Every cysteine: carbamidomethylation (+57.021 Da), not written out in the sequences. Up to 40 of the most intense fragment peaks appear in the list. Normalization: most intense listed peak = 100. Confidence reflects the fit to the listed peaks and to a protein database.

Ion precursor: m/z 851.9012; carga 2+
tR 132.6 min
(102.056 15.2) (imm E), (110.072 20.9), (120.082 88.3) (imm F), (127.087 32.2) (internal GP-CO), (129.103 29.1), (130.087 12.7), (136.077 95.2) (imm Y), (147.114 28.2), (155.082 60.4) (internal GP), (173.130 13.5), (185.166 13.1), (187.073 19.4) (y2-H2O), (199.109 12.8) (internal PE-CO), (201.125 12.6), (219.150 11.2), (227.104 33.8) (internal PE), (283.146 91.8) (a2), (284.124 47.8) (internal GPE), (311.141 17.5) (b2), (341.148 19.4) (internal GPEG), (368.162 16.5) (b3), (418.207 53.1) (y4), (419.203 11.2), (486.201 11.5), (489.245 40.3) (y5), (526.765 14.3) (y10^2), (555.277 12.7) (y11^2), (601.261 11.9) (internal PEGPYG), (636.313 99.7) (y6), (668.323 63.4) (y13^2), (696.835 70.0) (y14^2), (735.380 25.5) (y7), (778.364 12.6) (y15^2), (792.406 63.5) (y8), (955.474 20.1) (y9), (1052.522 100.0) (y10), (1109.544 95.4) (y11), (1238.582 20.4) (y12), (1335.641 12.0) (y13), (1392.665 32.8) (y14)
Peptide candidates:
1. FYGPEGPYGVFAGRDA (99%)
Molecular formula: C80H107N19O23
Theoretical neutral mass: 1701.7787 Da
Precursor error: +5.4 ppm
Share of listed intensity explained: 89%
Protein match: Membrane-associated progesterone receptor component 1 (PGRMC1, O00264)
Protein's organism: Homo sapiens
Neutral mass: 1701.788 Da
Stretches of unproven order: G13-A16

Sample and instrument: The biological material was derived from Homo sapiens. Experimental condition: method: Q Exactive, LC-MS/MS. The peptide ions were fragmented by HCD.